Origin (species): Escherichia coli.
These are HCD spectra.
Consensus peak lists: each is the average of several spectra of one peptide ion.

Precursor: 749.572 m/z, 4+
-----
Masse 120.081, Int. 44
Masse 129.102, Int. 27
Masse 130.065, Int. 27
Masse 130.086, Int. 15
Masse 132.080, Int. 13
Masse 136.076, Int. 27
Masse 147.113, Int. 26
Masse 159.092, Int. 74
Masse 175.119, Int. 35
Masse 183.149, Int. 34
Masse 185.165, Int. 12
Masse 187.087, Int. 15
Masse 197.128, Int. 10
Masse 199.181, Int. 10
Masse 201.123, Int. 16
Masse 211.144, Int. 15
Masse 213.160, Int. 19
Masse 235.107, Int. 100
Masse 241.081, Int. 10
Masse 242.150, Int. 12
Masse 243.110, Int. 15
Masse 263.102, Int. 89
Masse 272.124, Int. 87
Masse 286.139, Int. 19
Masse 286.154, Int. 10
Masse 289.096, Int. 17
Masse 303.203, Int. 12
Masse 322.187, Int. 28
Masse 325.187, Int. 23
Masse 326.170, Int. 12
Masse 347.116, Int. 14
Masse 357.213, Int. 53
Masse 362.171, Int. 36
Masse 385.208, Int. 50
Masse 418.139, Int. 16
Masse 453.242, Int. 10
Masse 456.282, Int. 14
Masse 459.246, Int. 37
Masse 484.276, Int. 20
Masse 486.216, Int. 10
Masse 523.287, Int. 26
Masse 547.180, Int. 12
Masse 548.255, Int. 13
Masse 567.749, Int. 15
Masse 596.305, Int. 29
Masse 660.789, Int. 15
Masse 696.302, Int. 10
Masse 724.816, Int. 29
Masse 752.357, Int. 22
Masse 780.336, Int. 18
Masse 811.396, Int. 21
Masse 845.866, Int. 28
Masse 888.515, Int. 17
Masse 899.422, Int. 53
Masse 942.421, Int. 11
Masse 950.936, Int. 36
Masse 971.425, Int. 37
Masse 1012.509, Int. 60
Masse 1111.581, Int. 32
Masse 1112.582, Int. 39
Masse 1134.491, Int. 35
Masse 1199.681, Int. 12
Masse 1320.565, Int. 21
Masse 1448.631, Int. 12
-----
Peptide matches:
- DFVWC(cam)QEEPLN(deam)QGAWYC(cam)SQHHFR: 55%
- DFVWC(cam)Q(deam)EEPLNQGAWYC(cam)SQHHFR: 45%
Protein: 2-oxoglutarate dehydrogenase E1 component (sucA, P0AFG3)
Annotated peaks (best match):
  120.081 immonium F
  136.076 immonium Y
  159.092 immonium W
  175.119 y1
  183.149 internal PL-CO
  211.144 internal PL
  235.107 a2
  263.102 b2
  286.154 internal VW
  289.096 internal C(cam)Q
  322.187 y2
  326.170 internal PLN(deam)
  347.116 internal WC(cam)
  362.171 b3
  418.139 internal C(cam)QE
  459.246 y3
  486.216 y7++
  547.180 internal C(cam)QEE
  548.255 b4
  567.749 y8++
  596.305 y4
  660.789 y9++
  696.302 y10++
  724.816 y11++
  780.336 y12-NH3++
  811.396 y6
  942.421 y15-H2O++
  971.425 y7
  1134.491 y8
  1320.565 y9
  1448.631 y11